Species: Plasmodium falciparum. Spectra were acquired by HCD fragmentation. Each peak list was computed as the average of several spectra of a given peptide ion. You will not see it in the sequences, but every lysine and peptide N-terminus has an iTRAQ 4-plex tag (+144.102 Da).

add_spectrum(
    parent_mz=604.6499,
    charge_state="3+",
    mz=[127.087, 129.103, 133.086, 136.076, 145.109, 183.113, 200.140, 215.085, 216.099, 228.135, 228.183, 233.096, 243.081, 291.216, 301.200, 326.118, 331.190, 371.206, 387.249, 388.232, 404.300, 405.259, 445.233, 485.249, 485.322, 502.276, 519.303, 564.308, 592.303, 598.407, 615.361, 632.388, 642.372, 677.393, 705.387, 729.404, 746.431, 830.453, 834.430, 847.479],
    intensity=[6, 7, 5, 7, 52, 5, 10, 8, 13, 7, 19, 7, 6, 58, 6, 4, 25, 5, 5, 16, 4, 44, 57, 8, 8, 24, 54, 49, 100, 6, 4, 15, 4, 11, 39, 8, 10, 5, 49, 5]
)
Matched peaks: 291.22 is y1 +K, 405.26 is y2 +N, 519.30 is y3 +N, 632.39 is y4 +L, 746.43 is y5 +N, 847.48 is y6 +T, 331.19 is b1 +W, 445.23 is b2 +N, 592.30 is b3 +F, 705.39 is b4 +L, 834.43 is b5 +E, 387.25 is y2-H2O, 388.23 is y2-NH3, 502.28 is y3-NH3, 615.36 is y4-NH3, 729.40 is y5-NH3, 830.45 is y6-NH3, 564.31 is a3, 677.39 is a4, 200.14 is NL-CO internal, 215.09 is MT-H2O internal, 216.10 is TN internal, 228.14 is NL internal, 233.10 is MT internal, 145.11 is tag ion
Hits: {"WNFLEMTNLNNK": 0.99}
Modified residues: only the fixed ones | Calculated monoisotopic mass: 1810.9280 Da | Cleavages seen: 11 of 11 | Order not shown by the fragments: none